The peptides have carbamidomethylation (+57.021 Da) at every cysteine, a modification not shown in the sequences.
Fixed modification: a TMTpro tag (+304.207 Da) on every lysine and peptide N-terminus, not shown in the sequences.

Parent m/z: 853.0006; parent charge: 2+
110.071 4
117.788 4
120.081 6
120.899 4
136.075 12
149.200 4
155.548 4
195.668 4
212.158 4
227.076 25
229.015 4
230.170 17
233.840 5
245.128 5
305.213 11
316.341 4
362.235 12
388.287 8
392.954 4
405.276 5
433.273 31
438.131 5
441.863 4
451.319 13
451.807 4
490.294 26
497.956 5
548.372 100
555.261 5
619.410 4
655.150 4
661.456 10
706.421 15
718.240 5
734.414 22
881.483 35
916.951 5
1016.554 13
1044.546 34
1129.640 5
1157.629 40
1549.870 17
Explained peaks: 451.319 y1, 548.372 y2, 661.456 y3, 362.235 b1, 433.273 b2, 490.294 b3, 734.414 b5, 881.483 b6, 1044.546 b7, 1157.629 b8, 405.276 a2, 706.421 a5, 1016.554 a7, 1129.640 a8, 245.128 int(PF), 555.261 int(PFFY), 120.081 imm F, 136.075 imm Y, 305.213 intact tag
Top hit: GAGPFFYLPK, near certain, 99%
Share of listed intensity explained: 73%
Order not shown by the fragments: P4-F5

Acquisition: The proteins underwent trypsin digestion. Spectra were acquired on Orbitrap Exploris 480. The peak lists were processed by MaxQuant, which moves fragments of known charge to their 1+ m/z.